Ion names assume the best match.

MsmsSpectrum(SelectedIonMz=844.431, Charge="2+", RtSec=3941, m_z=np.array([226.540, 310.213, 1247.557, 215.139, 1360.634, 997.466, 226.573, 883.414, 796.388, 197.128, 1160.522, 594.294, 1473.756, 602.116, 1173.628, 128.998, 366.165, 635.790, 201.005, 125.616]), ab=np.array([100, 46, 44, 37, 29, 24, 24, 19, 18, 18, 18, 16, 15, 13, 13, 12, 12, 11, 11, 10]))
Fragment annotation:
594.294 → y5+
796.388 → y7+
883.414 → y8+
997.466 → y9+
1160.522 → y10+
1247.557 → y11+
1360.634 → y12+
215.139 → b2+
197.128 → b2-H2O+
310.213 → b3-H2O+
Hits: {"ITILSYNSTTGNFEK": "near certain"}
PTMs: none
Explained intensity: 55%
Bonds covered: 8 of 14
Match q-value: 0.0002

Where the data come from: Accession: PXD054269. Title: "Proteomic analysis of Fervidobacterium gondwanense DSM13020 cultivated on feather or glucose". Species sampled: Fervidobacterium gondwanense DSM 13020. Conditions of this sample: strain: DSM 13020; genome: CP126501. Enzyme used for proteolysis: trypsin. MS used: Orbitrap Exploris 480.